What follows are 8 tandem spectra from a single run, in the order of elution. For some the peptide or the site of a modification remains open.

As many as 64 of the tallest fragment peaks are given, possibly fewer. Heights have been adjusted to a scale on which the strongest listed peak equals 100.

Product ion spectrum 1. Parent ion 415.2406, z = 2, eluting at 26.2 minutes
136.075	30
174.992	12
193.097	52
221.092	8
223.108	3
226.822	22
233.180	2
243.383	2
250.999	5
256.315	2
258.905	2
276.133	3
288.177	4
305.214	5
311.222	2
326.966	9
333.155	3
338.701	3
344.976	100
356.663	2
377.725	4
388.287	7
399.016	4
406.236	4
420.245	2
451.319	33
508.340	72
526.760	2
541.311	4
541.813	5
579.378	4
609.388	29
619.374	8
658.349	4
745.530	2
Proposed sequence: unidentified

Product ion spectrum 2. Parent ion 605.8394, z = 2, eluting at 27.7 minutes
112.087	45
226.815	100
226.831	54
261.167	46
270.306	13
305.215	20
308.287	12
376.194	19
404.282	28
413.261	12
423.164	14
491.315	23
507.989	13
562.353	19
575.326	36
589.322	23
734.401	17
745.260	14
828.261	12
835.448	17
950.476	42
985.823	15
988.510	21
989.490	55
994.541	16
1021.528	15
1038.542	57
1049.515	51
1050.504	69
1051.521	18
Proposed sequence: unknown

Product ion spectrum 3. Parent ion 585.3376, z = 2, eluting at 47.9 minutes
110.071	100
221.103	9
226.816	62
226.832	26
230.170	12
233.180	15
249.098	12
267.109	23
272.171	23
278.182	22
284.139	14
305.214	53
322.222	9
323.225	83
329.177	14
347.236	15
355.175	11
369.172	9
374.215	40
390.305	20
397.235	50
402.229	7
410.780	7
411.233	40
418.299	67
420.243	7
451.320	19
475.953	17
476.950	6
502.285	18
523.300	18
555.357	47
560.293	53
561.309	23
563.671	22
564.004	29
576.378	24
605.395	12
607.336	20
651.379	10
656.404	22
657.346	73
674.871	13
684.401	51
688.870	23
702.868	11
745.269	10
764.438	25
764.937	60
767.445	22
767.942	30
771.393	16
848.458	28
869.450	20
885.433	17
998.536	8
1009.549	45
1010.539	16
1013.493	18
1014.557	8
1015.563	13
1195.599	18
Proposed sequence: no confident match

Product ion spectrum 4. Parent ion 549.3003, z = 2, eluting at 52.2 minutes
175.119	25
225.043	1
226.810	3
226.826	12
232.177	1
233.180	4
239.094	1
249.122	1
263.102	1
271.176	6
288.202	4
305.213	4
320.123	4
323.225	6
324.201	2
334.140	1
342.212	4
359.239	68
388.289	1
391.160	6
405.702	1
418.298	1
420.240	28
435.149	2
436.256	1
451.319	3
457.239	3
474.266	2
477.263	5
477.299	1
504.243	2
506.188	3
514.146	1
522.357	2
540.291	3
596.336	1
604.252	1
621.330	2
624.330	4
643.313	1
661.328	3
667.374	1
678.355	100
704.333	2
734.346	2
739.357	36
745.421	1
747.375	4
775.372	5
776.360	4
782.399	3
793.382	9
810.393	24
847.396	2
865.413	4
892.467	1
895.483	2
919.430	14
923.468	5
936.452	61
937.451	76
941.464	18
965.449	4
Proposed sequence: [TMTpro]-STMDALR
Conf.: 35%
Competing matches: anything else 65%
Fragment annotation:
mz,ion
175.12,y1
288.20,y2
359.24,y3
474.27,y4
624.33,b3
739.36,b4
810.39,b5
923.47,b6
271.18,y2-NH3
342.21,y3-NH3
457.24,y4-NH3
596.34,a3
782.40,a5
895.48,a6
540.29,p-H2O(2+)
305.21,tag ion

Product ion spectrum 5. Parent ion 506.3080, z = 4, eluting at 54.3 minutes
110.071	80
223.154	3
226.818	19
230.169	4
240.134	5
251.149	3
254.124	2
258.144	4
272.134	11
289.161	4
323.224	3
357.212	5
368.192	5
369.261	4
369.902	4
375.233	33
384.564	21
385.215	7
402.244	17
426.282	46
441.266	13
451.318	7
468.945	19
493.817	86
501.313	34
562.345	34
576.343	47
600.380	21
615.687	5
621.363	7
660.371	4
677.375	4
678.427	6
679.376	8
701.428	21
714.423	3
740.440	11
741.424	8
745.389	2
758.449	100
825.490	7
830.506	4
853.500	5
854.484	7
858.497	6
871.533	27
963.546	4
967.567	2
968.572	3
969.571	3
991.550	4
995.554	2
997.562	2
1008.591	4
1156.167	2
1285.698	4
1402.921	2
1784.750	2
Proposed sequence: [TMTpro]-K[TMTpro]GGYHLGTVVLNR
Conf.: 99%
Competing matches: nothing close
Matched intensity: 62%
Fragment annotation:
mz,ion
289.16,y2
402.24,y3
501.31,y4
600.38,y5
701.43,y6
758.45,y7
871.53,y8
1008.59,y9
1285.70,y12
369.26,b1(2+)
426.28,b3(2+)
576.34,b5(2+)
384.56,b5(3+)
441.27,b7(3+)
272.13,y2-NH3
385.22,y3-NH3
740.44,y7-H2O
741.42,y7-NH3
223.15,internal HL-CO
240.13,internal GTV-H2O
251.15,internal HL
258.14,internal GTV
357.21,internal GTVV
110.07,Imm-H

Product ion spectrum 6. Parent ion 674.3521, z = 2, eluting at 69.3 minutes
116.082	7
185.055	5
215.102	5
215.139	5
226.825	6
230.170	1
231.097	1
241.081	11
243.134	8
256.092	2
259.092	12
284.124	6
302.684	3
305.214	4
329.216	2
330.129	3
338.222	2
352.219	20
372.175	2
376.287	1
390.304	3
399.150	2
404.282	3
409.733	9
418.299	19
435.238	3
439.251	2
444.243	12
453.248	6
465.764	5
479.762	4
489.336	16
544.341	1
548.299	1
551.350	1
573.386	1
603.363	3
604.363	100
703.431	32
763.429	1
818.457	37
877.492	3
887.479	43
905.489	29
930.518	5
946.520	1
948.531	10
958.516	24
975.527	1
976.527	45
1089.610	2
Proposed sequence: unassigned

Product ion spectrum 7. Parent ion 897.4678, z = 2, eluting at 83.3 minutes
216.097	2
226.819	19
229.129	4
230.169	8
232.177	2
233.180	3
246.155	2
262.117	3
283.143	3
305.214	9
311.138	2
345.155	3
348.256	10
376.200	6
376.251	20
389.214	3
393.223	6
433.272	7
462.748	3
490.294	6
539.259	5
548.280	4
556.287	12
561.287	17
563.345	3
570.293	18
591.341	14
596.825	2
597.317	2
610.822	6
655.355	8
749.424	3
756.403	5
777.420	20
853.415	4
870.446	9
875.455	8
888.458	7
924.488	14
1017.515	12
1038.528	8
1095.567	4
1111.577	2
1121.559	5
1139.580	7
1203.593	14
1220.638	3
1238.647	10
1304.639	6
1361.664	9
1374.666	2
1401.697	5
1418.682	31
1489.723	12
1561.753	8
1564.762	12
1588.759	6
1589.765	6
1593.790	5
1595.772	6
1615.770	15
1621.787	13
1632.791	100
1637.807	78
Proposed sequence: no confident match

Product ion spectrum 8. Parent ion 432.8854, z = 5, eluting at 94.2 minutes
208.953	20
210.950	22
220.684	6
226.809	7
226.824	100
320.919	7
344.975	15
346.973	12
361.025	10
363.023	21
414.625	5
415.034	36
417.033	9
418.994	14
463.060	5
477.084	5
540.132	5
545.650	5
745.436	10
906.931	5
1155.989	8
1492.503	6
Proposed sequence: unassigned

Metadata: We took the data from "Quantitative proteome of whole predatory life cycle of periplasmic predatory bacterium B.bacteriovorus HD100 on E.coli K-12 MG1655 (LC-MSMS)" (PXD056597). The sample under study is from Bdellovibrio bacteriovorus HD100. Recorded for this sample: strain: HD100 and K-12 MG1655; material: cell pellet; genotype: wild type; medium: Ca/HEPES buffer. Proteolysis was carried out with trypsin. For these measurements the instrument was Orbitrap Fusion Lumos.